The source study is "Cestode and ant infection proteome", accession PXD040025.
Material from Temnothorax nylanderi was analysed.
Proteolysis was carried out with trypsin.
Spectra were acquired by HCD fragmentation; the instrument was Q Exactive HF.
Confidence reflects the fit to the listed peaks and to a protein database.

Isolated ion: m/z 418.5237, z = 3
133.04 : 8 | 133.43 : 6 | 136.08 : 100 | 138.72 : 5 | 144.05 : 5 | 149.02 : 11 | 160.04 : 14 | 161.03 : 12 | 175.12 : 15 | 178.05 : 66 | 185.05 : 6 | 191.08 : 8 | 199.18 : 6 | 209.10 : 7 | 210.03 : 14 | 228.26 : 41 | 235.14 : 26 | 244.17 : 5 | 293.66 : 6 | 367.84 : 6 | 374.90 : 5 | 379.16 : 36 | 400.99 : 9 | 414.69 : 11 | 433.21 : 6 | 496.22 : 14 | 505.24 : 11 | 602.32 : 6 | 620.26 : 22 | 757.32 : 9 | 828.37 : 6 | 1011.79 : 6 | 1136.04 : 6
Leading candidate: YVYAHDNTDR (99%)
Elemental formula: C54H76N16O19; Calculated monoisotopic mass: 1252.5473 Da; Mass error: +1.6 ppm; Share of listed intensity explained: 50%; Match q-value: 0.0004; Residues the ladder does not order: Y1-V2, N7-D9
Peak labels:
immonium Y 136.08
y1+ 175.12
int(AH) 209.10
a2+ 235.14
y6++ 379.16
y7++ 414.69
y8++ 496.22
y4+ 505.24
y5+ 620.26
y6+ 757.32
y7+ 828.37